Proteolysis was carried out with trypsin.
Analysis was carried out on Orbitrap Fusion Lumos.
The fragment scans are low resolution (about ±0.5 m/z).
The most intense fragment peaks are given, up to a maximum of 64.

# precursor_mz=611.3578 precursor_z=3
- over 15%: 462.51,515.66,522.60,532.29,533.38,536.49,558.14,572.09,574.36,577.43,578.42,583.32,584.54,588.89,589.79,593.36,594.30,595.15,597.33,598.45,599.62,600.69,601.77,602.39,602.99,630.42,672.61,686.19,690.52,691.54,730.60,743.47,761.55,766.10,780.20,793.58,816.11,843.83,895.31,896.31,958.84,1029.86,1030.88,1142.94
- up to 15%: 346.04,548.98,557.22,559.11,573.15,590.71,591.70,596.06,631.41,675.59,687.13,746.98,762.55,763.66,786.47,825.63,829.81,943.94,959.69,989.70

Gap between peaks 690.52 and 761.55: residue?
The spacing of 71.03 matches alanine (A), whose residue mass is 71.04.

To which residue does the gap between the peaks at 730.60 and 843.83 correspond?
The two peaks differ by 113.23; this matches leucine or isoleucine (L/I), residue mass 113.08.

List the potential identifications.
LKDIIFLDLALDSTVR (99%)

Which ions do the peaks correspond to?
{"y6 2+": 346.04, "y4": 462.51, "b9 2+": 536.49, "b10 2+": 572.09, "y5": 577.43, "y5 iso1": 578.42, "b5": 583.32, "b12 2+": 686.19, "y6": 690.52, "y6 iso1": 691.54, "b6": 730.60, "y7": 761.55, "y7 iso1": 762.55, "b14 2+": 780.20, "b7-H2O": 825.63, "b15 2+": 829.81, "b7": 843.83, "b8": 958.84, "y9": 989.70, "b10": 1142.94}

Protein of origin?
Uncharacterized protein (SELMODRAFT_233951, D8SG17), residues 697 to 712.

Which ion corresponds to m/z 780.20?
m/z 780.20, ion b14 2+, the first 14 residues (LKDIIFLDLALDST), charge 2+.

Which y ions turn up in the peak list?
y4, y5, y6, y7 and y9.

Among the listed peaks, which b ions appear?
b5, b6, b7, b8, b9, b10, b12, b14 and b15.